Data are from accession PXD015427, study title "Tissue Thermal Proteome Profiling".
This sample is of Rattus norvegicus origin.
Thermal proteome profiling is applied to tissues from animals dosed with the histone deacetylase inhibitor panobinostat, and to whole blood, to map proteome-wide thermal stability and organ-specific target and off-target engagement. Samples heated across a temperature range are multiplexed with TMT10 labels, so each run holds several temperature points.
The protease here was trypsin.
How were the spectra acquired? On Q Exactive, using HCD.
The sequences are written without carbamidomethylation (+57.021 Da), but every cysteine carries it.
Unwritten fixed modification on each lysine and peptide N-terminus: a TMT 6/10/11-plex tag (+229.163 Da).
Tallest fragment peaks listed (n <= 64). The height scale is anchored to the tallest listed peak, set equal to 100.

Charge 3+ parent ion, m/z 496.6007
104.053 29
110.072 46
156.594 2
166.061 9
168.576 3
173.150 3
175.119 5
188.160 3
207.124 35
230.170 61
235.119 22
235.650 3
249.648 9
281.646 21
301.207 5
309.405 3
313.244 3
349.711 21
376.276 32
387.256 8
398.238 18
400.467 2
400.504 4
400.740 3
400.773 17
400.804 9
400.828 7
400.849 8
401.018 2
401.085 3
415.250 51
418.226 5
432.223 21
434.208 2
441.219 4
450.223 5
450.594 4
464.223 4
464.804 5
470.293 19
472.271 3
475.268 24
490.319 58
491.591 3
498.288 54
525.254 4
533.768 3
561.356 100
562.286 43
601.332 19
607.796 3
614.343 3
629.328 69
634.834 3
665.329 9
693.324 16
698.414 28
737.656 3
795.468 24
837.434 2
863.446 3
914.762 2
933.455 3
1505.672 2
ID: ANM(+15.99)MPHANK
Confidence: very high
Protein match: Apolipoprotein A-IV (Apoa4, P02651); Taxon: Rattus norvegicus; Order not fixed by the main ion series: none
Peak identities: 561.36 y3+; 629.33 b4-CH4SO+; 230.17 whole tag; 490.32 y2+; 498.29 b3-CH4SO+; 415.25 b2+; 110.07 immonium H; 562.29 b3+; 207.12 int PH-CO; 376.28 y1+; 104.05 immonium M; 698.41 y4+; 475.27 precursor-CH4SO+++; 795.47 y5+; 235.12 int PH; 349.71 y4++; 398.24 y5++; 693.32 b4+; 665.33 a4+; 387.26 a2+; 301.21 b1+; 464.22 b6++